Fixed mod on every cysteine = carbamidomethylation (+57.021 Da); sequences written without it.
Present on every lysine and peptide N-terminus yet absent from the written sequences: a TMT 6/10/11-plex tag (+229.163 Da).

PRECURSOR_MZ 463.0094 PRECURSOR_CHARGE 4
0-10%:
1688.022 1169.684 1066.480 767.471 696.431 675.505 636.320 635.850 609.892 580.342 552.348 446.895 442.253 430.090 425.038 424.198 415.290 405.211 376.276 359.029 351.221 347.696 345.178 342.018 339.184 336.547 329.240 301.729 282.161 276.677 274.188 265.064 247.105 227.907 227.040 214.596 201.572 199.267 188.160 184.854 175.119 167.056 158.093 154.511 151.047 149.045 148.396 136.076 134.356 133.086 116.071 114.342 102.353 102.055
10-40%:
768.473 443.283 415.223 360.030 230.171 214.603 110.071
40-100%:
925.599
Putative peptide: VNHNKYMVTER [0.99]
Modifications: only the fixed ones; Chemical formula: C75[13C]8H135N21[15N]2O22S; Mass error: +0.2 ppm; Matched intensity: 29%; Bond coverage: 7 of 10; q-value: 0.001; From protein: 5'-3' exonuclease PLD3 (PLD3, Q8IV08); Location: 414-424; Observed mass: 1848.008 Da; Stretches of unproven order: Y6-V8, T9-E10
What each peak is: {"intact tag": 230.171, "Imm-H": 110.071, "b2+": 443.283, "y1+": 175.119, "b4++": 347.696, "b3+": 580.342, "Imm-Y": 136.076, "b3-NH3++": 282.161, "b1+": 329.240, "y3+": 405.211, "a2+": 415.290, "y1-NH3+": 158.093, "b5+++": 351.221, "Imm-E": 102.055, "b4-NH3++": 339.184, "a3+": 552.348}

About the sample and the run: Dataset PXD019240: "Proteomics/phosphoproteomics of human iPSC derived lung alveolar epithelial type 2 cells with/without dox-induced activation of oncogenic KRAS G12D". Organism: Homo sapiens. Proteins were proteolysed with trypsin. The experiment used Q Exactive HF-X as its mass spectrometer. Note that fragments of known charge are reported as if singly charged.